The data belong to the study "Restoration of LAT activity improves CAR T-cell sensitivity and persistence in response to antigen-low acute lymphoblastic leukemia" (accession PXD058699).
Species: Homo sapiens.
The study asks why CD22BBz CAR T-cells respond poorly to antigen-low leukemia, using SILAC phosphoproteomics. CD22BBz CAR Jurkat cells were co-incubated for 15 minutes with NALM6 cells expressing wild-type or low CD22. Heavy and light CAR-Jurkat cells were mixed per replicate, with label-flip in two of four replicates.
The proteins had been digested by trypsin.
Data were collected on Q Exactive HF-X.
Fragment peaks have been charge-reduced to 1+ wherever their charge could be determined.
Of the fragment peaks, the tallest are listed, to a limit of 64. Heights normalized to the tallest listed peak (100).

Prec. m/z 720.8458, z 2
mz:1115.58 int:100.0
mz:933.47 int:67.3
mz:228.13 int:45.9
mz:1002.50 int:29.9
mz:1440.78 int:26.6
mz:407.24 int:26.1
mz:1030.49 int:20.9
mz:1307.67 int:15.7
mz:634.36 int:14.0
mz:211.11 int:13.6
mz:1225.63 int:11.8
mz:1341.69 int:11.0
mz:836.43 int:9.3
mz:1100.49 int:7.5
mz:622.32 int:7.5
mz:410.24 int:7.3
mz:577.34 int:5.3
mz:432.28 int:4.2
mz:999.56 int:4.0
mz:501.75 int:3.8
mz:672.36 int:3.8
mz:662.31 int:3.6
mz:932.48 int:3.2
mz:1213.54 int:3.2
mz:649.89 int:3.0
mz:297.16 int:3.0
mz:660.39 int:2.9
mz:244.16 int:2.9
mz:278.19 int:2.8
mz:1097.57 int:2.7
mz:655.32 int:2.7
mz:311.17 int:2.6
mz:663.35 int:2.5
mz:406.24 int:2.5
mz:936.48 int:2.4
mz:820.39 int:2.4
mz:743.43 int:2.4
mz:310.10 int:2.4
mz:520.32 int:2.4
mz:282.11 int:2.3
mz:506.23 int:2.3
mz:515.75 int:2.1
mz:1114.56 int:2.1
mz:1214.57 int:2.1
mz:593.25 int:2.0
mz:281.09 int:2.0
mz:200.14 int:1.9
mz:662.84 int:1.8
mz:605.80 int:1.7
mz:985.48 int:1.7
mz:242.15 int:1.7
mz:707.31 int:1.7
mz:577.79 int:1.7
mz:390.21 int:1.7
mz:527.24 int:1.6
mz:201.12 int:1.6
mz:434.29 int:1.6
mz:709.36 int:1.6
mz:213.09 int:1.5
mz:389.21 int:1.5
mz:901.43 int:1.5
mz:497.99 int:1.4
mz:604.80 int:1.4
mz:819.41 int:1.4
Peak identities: 407.24 [y3]; 520.32 [y4]; 577.34 [y5]; 634.36 [y6]; 836.43 [y8]; 933.47 [y9]; 1100.49 [y10]; 1213.54 [y11]; 228.13 [b2]; 390.21 [y3-NH3]; 819.41 [y8-NH3]; 1002.50 [y10-H3PO4]; 501.75 [y10-H3PO4++]; 1115.58 [y11-H3PO4]; 662.31 [y12-H2O++]; 211.11 [b2-NH3]; 410.24 [b4-H3PO4]; 622.32 [b6-H3PO4]; 709.36 [b7-H3PO4]; 936.48 [b10-H3PO4]; 200.14 [a2]; 213.09 [int(PD)]; 242.15 [int(QI)]; 281.09 [int(IS(ph))]
Proposed sequence: VQIS(ph)PDSGGLPER(+6)
Estimated confidence: 0.99
Molecular formula: C51[13C]6H96N17O24P; Theoretical neutral mass: 1439.6753 Da; Backbone bonds with an ion: 8 of 12; Protein: Far upstream element-binding protein 2 (KHSRP, Q92945); Organism: Homo sapiens; Order taken from the database: V1-Q2, D6-S7, P11-R13